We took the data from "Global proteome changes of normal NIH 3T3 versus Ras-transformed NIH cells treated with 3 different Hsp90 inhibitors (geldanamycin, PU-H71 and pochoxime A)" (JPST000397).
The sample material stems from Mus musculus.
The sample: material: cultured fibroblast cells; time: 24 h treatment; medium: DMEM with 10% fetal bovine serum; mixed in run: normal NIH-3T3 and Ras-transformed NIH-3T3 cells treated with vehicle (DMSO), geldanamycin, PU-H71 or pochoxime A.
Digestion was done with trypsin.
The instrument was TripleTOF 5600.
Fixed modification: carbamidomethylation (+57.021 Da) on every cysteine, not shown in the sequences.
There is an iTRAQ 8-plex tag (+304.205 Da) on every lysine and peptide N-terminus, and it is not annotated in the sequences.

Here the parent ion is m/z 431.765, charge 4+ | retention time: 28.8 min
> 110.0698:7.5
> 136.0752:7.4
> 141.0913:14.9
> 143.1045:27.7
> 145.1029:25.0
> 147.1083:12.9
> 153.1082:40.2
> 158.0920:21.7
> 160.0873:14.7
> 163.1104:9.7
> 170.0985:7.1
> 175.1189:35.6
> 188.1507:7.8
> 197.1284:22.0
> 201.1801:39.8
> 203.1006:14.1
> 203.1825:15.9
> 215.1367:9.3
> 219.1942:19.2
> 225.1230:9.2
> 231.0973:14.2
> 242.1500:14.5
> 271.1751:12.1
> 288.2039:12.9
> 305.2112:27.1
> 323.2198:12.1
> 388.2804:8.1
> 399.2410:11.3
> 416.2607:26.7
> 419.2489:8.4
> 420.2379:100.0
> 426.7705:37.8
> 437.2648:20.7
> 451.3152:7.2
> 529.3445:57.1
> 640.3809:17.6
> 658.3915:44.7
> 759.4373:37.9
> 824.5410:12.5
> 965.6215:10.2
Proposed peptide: DKLTELQLR, probability 99%
Modifications: only the fixed ones
Calculated mass: 1723.0453 Da
Species: Mus musculus
Order taken from the database: none
Annotation: 175.1189 y1, 288.2039 y2, 416.2607 y3, 529.3445 y4, 658.3915 y5, 759.4373 y6, 420.2379 b1, 426.7705 b2(2+), 965.6215 b3, 158.0920 y1-NH3, 271.1751 y2-NH3, 640.3809 y5-H2O, 824.5410 a2, 197.1284 internal LT-H2O, 203.1006 internal TE-CO, 215.1367 internal LT, 231.0973 internal TE, 242.1500 internal LQ, 305.2112 intact tag